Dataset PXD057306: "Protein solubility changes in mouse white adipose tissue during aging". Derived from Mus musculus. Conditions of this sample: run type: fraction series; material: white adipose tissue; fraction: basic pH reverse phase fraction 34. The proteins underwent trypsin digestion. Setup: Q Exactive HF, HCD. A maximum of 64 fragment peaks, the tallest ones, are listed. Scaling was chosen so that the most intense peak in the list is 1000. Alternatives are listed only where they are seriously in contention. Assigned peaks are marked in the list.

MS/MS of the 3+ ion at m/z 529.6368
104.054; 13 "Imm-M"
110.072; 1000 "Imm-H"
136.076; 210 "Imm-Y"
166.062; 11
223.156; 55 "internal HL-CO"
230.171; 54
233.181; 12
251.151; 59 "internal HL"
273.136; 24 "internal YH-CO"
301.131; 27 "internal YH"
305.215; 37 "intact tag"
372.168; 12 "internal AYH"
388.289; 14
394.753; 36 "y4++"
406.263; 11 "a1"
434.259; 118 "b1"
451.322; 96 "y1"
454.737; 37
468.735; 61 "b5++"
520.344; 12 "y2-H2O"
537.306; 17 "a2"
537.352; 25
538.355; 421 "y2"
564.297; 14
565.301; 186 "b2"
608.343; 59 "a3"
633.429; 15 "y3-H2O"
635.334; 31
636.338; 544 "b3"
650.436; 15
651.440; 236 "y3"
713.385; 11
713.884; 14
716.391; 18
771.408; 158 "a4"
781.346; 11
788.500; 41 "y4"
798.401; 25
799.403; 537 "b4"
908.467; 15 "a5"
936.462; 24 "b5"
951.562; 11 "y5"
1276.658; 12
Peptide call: [TMTpro]-EMAYHLSK[TMTpro] 0.99
Modifications: a TMTpro tag on the N-terminus and a TMTpro tag on K8
Calculated mass: 1585.8783 Da
Precursor mass error: +6.4 ppm
Intensity explained: 93%
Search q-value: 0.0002
From protein: 11-beta-hydroxysteroid dehydrogenase 1 (Hsd11b1, P50172)
Species: Mus musculus